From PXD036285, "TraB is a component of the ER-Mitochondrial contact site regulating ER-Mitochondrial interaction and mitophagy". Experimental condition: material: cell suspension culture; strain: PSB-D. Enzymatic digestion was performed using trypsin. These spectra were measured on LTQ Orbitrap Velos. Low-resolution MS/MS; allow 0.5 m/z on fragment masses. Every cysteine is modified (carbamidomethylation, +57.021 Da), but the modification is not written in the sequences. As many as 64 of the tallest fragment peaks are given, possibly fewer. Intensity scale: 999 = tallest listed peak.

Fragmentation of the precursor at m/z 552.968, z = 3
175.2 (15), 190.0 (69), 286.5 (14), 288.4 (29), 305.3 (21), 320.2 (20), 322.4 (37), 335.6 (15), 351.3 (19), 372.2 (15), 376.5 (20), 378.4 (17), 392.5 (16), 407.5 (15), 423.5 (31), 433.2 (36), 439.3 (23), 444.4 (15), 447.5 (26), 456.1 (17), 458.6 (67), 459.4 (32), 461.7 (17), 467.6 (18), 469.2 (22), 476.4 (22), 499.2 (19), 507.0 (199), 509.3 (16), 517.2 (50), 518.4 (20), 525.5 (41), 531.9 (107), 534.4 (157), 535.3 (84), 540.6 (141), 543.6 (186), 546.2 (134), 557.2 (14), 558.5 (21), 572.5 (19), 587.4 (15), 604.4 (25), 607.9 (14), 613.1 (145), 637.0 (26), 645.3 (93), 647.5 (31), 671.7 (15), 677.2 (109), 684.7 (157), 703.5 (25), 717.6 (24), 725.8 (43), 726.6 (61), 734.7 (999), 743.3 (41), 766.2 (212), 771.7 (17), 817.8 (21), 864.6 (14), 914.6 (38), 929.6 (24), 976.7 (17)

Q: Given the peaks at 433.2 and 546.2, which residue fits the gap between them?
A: Measured gap 113.0 versus residue mass 113.1: a match to leucine or isoleucine (L/I).

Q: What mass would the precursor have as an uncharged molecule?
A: 1655.882 Da, calculated as (m/z − 1.00728) × 3.

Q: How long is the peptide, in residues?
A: 13 residues in total.

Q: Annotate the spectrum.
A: y12++ (734.7), y8++ (507.0), b11-H2O++ or b11-NH3++ (684.7), y10++ (613.1), b4 (546.2), y11++ (677.2), b5 (645.3), b1 (190.0), b3 (433.2)

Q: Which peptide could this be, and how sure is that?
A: [Acetyl]-M[Oxidation]DQLVNFIIRPPR (confidence 99%)

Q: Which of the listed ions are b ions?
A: b1, b3, b4 and b5.

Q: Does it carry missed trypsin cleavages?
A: The peptide contains none.

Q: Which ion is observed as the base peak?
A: Ion: y12++. m/z: 734.7. Corresponds to the last 12 residues (DQLVNFIIRPPR), charge 2+.